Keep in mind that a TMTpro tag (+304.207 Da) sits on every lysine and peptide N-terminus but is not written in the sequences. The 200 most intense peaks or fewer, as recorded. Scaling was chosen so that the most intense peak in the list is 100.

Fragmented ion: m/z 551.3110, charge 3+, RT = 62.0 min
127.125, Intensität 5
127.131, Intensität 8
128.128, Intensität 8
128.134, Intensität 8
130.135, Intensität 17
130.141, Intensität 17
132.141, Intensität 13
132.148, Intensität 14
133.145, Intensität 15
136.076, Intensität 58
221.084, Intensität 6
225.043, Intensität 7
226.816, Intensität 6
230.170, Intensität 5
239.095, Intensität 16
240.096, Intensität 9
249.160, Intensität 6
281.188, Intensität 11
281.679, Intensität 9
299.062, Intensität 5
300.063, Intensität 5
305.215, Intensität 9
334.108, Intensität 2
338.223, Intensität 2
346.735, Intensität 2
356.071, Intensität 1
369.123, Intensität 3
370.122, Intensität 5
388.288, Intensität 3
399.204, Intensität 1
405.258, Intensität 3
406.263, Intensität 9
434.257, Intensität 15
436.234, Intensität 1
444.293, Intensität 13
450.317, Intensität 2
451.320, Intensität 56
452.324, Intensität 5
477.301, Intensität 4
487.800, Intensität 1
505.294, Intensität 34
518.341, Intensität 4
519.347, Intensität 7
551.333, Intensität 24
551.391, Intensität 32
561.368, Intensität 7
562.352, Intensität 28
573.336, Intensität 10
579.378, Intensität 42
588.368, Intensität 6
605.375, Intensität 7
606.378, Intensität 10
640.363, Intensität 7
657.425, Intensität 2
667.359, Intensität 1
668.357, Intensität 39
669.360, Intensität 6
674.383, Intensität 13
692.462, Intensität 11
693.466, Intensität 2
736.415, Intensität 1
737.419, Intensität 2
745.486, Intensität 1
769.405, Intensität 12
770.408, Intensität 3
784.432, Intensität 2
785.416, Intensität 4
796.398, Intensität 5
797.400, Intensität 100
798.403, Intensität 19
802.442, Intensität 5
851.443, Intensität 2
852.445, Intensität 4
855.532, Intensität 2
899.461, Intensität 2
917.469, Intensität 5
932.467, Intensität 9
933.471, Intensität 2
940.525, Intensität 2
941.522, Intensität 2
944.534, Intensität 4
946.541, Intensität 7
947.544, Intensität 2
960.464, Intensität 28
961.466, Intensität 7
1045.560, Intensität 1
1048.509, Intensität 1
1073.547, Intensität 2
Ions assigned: y(1) +K (451.320) | y(2) +Q (579.378) | y(3) +L (692.462) | y(3) 2+ (346.735) | y(4) +Y (855.532) | b(1) +E (434.257) | b(2) +A (505.294) | b(3) +Y (668.357) | b(4) +E (797.400) | b(5) +Y (960.464) | b(6) +L (1073.547) | y(2)-H2O (561.368) | y(2)-NH3 (562.352) | y(2)-NH3 2+ (281.679) | y(3)-NH3 2+ (338.223) | a(1) (406.263) | a(2) (477.301) | a(3) (640.363) | a(4) (769.405) | a(5) (932.467) | a(6) (1045.560) | immonium Y (136.076) | intact tag (305.215) | reporter (127.125) | reporter (127.131) | reporter (128.128) | reporter (128.134) | reporter (130.135) | reporter (130.141) | reporter (132.141) | reporter (132.148) | reporter (133.145) | y(1) 13C (452.324) | b(3) 13C (669.360) | y(3) 13C (693.466) | a(4) 13C (770.408) | b(4) 13C (798.403) | a(5) 13C (933.471) | b(5) 13C (961.466)
Putative peptide: EAYEYLQK
Match probability: 0.99
Calculated monoisotopic mass: 1650.9114 Da; Explained intensity: 69%; Bond coverage: 7 of 7; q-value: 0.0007; Source protein: Ubiquinone/menaquinone biosynthesis C-methyltransferase UbiE (ubiE, Q6MHQ3); Organism: Bdellovibrio bacteriovorus; Precursor neutral mass: 1650.911 Da; Residues the ladder does not order: none

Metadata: Sample source (organism): Bdellovibrio bacteriovorus HD100. Sample conditions: strain: HD100 and K-12 MG1655; material: cell pellet; genotype: wild type; medium: Ca/HEPES buffer. Proteolysis: trypsin. The peptides were measured on Orbitrap Fusion Lumos.